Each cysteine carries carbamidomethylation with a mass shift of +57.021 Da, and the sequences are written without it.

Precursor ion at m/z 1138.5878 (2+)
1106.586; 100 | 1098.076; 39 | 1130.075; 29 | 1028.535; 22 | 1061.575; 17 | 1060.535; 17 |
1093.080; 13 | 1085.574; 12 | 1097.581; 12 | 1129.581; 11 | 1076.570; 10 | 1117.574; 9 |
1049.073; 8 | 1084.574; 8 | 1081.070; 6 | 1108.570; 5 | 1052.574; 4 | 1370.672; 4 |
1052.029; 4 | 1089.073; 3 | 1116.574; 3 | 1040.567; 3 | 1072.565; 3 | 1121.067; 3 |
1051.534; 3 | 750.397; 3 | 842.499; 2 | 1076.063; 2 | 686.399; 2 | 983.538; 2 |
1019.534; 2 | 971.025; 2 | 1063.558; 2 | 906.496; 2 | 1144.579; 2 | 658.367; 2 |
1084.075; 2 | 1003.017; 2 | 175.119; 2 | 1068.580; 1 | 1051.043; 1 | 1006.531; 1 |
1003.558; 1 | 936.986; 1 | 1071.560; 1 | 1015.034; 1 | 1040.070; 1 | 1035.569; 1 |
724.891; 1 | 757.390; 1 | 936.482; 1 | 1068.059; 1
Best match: DSIVQLCTARPERPM[Oxidation]AFLR
Assignment confidence: probable, 90%
Chemical formula: C97H162N30O29S2
Calculated mass: 2275.1565 Da
Mass error: +2.0 ppm
Share of listed intensity explained: 46%
Backbone bonds with an ion: 5 of 18
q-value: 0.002
Order not shown by the fragments: S2-R10, P11-E12, P14-L18
Fragment annotation: 175.119 = y1, 686.399 = y6-CH4SO, 750.397 = y6, 842.499 = y7-CH4SO, 906.496 = y7, 1049.073 = y18-CH4SO 2+, 1051.534 = b18 2+, 1052.029 = b18 2+ 13C, 1072.565 = y18-NH3 2+, 1081.070 = y18 2+, 1106.586 = p-CH4SO 2+, 1129.581 = p-H2O 2+, 1130.075 = p-NH3 2+, 1144.579 = b10, 1370.672 = b12

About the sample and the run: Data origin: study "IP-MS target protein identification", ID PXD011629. Experimental condition: material: SDS-PAGE gel band of immunoprecipitate; treatment: immunoprecipitation with monoclonal antibody; extract: antibody pull-down, in-gel digest. Proteolysis: trypsin. The spectra were recorded with HCD fragmentation.